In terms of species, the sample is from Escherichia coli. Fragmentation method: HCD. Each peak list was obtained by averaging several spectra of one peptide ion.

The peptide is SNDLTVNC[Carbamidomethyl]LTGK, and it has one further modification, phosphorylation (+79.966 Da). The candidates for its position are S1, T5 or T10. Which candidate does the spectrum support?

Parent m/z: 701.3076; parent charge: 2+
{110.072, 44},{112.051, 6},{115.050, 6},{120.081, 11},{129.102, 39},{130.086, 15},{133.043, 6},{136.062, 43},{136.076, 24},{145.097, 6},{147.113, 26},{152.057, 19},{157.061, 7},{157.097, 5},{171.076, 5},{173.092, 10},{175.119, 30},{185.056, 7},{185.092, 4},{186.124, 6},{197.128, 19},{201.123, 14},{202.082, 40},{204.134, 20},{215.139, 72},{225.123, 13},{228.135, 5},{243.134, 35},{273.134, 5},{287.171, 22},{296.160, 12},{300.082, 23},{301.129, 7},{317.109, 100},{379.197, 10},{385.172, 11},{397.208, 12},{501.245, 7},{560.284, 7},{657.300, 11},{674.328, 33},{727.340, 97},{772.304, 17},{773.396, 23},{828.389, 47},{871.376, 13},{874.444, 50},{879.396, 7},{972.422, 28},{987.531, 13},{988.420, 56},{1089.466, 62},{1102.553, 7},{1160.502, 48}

The modification sits at T10, so the peptide is SNDLTVNC[Carbamidomethyl]LT[Phospho]GK. Supporting ion data: y6 at 772.304 and y7 at 871.376. Fit: T10, not T5. Looking at b2 at 202.082, b3 at 317.109 and y8 at 972.422, the match is with T10, not with S1.

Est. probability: 0.99
Peak labels: 147.113 y1, 204.134 y2, 772.304 y6, 871.376 y7, 972.422 y8, 202.082 b2, 317.109 b3, 129.102 y1-H2O, 130.086 y1-NH3, 186.124 y2-H2O, 287.171 y3-H3PO4, 560.284 y5-H3PO4, 674.328 y6-H3PO4, 773.396 y7-H3PO4, 874.444 y8-H3PO4, 987.531 y9-H3PO4, 1102.553 y10-H3PO4, 185.056 b2-NH3, 300.082 b3-NH3, 197.128 internal LT-H2O, 201.123 internal TV, 215.139 internal LT, 133.043 imm. C(cam)